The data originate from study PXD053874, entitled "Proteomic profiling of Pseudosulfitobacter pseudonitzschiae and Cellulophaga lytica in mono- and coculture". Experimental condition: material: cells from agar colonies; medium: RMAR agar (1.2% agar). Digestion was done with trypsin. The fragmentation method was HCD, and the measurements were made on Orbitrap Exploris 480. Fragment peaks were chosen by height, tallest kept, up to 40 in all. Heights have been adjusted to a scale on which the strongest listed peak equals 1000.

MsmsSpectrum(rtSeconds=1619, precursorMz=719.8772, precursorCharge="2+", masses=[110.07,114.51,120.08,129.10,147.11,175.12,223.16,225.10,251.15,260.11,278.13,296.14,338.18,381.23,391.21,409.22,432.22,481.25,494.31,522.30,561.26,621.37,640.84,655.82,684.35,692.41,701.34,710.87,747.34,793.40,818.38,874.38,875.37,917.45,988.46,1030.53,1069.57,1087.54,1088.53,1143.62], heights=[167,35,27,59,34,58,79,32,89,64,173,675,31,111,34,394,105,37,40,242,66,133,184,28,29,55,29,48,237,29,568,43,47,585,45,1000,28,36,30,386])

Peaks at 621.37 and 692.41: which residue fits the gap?
Taking the difference yields 71.04, in agreement with alanine (A), residue mass 71.04.

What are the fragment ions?
ion	m/z
y1	175.12
y4	432.22
y5	561.26
y6	747.34
y7	818.38
y8	917.45
y9	1030.53
y10	1143.62
y11^2	640.84
y12^2	684.35
b3	296.14
b4	409.22
b5	522.30
b6	621.37
b7	692.41
b3-18	278.13
b4-18	391.21
a4	381.23
a5	494.31
precursor-18^2	710.87
HI-28 internal	223.16
SH internal	225.10
HI internal	251.15
SHI internal	338.18
imm(H)	110.07

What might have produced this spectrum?
1. ASHILVAWEGAER, very strong

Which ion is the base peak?
Ion y9 is the peak at m/z 1030.53: the last 9 residues (LVAWEGAER), charge 1+.

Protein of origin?
Periplasmic chaperone PpiD (Celly_0796, F0RCF1, Cellulophaga lytica), residues 347 to 359.

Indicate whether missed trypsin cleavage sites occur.
No, none.